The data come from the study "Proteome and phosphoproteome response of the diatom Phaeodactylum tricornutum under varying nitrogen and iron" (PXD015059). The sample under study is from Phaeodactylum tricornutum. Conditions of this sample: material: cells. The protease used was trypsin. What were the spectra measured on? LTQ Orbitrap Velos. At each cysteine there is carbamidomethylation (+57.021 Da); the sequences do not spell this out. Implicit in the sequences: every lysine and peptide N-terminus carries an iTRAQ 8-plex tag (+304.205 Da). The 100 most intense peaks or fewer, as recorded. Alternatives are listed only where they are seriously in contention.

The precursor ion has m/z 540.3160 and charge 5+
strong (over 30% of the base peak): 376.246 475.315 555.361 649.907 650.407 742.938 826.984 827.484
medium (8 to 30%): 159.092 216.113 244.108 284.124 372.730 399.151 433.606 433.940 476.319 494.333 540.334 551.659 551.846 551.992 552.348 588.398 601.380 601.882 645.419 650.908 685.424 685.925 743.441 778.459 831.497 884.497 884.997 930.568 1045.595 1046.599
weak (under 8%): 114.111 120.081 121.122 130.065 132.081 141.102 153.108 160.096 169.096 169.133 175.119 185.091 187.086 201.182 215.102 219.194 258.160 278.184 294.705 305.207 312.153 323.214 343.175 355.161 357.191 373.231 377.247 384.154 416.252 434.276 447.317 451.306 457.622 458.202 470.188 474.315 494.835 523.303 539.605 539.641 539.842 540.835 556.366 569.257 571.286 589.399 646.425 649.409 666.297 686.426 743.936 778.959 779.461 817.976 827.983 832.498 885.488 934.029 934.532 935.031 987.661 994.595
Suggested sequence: AVIGWVDPADAPVDKPGLLR
Confidence: 99%
Mods: only the fixed ones
Molecular formula: C110[13C]14H201N31[15N]2O33
Intensity explained: 87%
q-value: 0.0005
Protein match: Uncharacterized protein (PTTT1_LOCUS39300, A0A8J9SEX7)
Organism: Phaeodactylum tricornutum
Observed mass: 2696.544 Da
Order taken from the database: P16-L19
Fragment assignments: tag reporter = 114.111, tag reporter = 121.122, internal PA-CO = 141.102, imm W = 159.092, imm W M+1 = 160.096, internal PA = 169.096, y1 = 175.119, internal VD = 215.102, internal GW-CO = 216.113, internal GW = 244.108, y5^2+ = 278.184, internal DPA = 284.124, internal VDP = 312.153, internal GWV = 343.175, internal PADA = 355.161, internal IGW = 357.191, b1 = 376.246, b1 M+1 = 377.247, internal DPAD = 399.151, y9^3+ = 433.606, y9^3+ M+1 = 433.940, y9^3+ M+2 = 434.276, a2 = 447.317, internal GWVD = 458.202, b2 = 475.315, b2 M+1 = 476.319, y6^2+ = 494.333, y6^2+ M+1 = 494.835, y13^3+ = 551.659, y7^2+ = 551.846, y13^3+ M+1 = 551.992, y7^2+ M+1 = 552.348, y5 = 555.361, y5 M+1 = 556.366, b3 = 588.398, b3 M+1 = 589.399, y8^2+ = 601.380, y8^2+ M+1 = 601.882, b4 = 645.419, b4 M+1 = 646.425, y9^2+ = 649.907, y9^2+ M+1 = 650.407, y9^2+ M+2 = 650.908, y10^2+ = 685.424, y10^2+ M+1 = 685.925, y10^2+ M+2 = 686.426, y11^2+ = 742.938, y11^2+ M+1 = 743.441, y11^2+ M+2 = 743.936, y12^2+ = 778.459, y12^2+ M+1 = 778.959, y12^2+ M+2 = 779.461, y13-H2O^2+ = 817.976, y13^2+ = 826.984, y13^2+ M+1 = 827.484, y13^2+ M+2 = 827.983, b5 = 831.497, b5 M+1 = 832.498, y14^2+ = 884.497, y14^2+ M+1 = 884.997, b6 = 930.568, y15^2+ = 934.029, y15^2+ M+1 = 934.532, y15^2+ M+2 = 935.031, y6 = 987.661, b7 = 1045.595, b7 M+1 = 1046.599